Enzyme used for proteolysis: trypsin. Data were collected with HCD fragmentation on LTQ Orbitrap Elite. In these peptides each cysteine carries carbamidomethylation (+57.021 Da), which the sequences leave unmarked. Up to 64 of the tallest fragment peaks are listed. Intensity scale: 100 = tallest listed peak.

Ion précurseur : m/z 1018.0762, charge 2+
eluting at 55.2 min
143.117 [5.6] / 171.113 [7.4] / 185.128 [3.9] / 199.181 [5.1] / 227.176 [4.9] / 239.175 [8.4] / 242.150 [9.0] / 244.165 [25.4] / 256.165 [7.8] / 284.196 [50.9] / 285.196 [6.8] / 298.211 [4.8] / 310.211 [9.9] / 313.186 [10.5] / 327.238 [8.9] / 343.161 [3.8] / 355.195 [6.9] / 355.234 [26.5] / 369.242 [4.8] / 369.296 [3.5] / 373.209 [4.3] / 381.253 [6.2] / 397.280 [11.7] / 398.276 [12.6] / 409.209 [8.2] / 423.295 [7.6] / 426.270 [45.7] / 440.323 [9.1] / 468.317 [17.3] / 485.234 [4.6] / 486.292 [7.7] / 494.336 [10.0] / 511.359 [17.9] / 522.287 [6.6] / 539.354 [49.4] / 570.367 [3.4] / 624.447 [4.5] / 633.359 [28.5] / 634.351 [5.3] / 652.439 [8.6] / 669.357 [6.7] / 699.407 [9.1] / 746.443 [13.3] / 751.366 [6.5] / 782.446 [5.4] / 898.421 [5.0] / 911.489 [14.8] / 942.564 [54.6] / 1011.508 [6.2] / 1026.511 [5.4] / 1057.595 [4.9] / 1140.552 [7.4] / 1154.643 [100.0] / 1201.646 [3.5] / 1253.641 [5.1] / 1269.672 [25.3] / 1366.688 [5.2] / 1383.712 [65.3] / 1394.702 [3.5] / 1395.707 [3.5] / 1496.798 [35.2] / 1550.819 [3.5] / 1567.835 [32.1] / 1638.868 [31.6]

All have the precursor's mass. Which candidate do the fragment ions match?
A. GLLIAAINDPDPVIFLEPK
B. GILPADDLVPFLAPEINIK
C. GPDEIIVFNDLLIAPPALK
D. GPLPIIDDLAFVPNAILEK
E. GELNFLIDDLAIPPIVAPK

A = GLLIAAINDPDPVIFLEPK. The b and y ions that match come to 19 for A, 3 for B, 1 for C, 0 for D and 1 for E.

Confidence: near certain, 99%
What each peak is:
a2: 143.117
b2: 171.113
internal IA: 185.128
internal LL-CO: 199.181
internal LL: 227.176
y2: 244.165
internal IAA: 256.165
b3: 284.196
internal LIA: 298.211
internal PVI: 310.211
internal IND: 343.161
y3-H2O: 355.195
y3: 373.209
b4: 397.280
internal PDPV: 409.209
a5: 440.323
b5: 468.317
y4: 486.292
a6: 511.359
b6: 539.354
internal PVIFL: 570.367
a7: 624.447
y5: 633.359
b7: 652.439
internal PDPVIF: 669.357
internal PVIFLE: 699.407
y6: 746.443
y8: 942.564
y9: 1057.595
y10: 1154.643
y11: 1269.672
y12-NH3: 1366.688
y12: 1383.712
y13: 1496.798
y14-NH3: 1550.819
y14: 1567.835
y15: 1638.868